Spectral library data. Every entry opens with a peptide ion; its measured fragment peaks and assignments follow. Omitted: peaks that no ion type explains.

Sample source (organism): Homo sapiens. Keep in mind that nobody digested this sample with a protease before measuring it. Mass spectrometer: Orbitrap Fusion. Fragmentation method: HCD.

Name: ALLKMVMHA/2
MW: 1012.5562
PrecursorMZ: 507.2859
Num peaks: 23
84.080 37 immonium K-NH3
86.096 100 immonium L/I
104.053 3 immonium M
110.071 57 immonium H
157.133 46 a2
185.128 24 b2
209.103 4 y2-H2O
227.114 26 y2
242.186 9 int(LK)
269.107 8 int(MH)
298.213 4 b3
358.155 9 y3
415.226 5 y7++
457.223 3 y4
462.763 6 b8++
471.766 7 y8++
490.252 3 int(KMVM)
557.349 6 b5
588.264 16 y5
656.415 8 b6
716.359 15 y6
787.456 11 b7
829.443 9 y7
Confidence: 0.99

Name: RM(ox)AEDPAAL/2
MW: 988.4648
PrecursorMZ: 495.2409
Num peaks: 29
86.096 41 immonium L/I
112.087 2 immonium R-NH3
132.102 45 y1
141.102 2 int(PA-CO)
169.097 4 int(PA)
185.129 2 y2-H2O
203.139 48 y2
240.134 4 int(PAA)
310.129 3 b5++
358.656 28 b6++
371.229 7 y4
375.181 3 b3
385.169 2 b7-H2O++
394.174 48 b7++
429.693 90 b8++
440.226 5 b4-CH4SO
486.235 7 parent-H2O++
504.224 7 b4
555.253 61 b5-CH4SO
601.241 6 b5-H2O
619.251 100 b5
652.306 3 b6-CH4SO
716.303 8 b6
723.342 20 b7-CH4SO
759.345 9 a7
787.340 96 b7
794.379 8 b8-CH4SO
830.382 5 a8
858.377 49 b8
Confidence: 0.99

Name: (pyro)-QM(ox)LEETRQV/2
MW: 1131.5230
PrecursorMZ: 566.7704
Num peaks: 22
84.045 38 a1
86.097 100 immonium L/I
101.071 26 immonium Q
118.087 19 y1
195.078 47 b2-CH4SO
231.082 26 a2
246.146 17 y2
259.077 73 b2
344.167 36 a3
372.162 38 b3
402.249 32 y3
486.270 17 y4-NH3
501.206 37 b4
503.298 73 y4
557.770 25 parent-H2O++
632.343 86 y5
743.373 19 y6-H2O
744.362 15 y6-NH3
761.385 64 y6
874.469 29 y7
887.400 24 b7
1015.452 19 b8
Confidence: 0.99